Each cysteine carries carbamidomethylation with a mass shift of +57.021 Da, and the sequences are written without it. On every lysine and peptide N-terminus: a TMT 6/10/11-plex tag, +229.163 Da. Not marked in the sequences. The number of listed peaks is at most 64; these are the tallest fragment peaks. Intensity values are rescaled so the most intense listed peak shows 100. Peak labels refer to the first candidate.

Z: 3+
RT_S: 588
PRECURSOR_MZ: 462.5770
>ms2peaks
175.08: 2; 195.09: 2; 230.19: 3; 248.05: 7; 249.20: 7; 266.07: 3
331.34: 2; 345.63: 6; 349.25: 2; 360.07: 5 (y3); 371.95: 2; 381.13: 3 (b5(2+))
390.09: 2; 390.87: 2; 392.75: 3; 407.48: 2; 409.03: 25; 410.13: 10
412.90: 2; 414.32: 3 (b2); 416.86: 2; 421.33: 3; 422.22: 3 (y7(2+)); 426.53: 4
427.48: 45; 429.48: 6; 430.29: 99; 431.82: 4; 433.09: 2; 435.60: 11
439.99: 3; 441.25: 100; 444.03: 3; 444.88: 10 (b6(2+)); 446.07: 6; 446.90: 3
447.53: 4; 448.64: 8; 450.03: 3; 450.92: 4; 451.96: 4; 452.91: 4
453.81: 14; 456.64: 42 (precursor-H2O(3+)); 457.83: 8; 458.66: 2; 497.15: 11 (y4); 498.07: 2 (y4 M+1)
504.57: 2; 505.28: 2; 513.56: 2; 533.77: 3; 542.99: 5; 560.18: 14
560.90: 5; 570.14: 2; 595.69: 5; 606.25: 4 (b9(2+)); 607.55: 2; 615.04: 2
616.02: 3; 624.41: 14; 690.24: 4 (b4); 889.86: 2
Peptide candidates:
  AIEM[Oxidation]AQHGQR | strong
Mass error: +0.5 ppm; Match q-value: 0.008; From protein: Serine/threonine-protein kinase BRSK2 (Brsk2, Q69Z98); Protein positions: 401-410; Taxon: Mus musculus; Residues the ladder does not order: A1-I2, G8-Q9

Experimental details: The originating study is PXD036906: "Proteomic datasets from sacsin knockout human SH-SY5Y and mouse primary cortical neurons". Sample organism: Mus musculus. The protease used was trypsin. The technique used to fragment the peptides was CID. Low-resolution MS/MS; allow 0.5 m/z on fragment masses.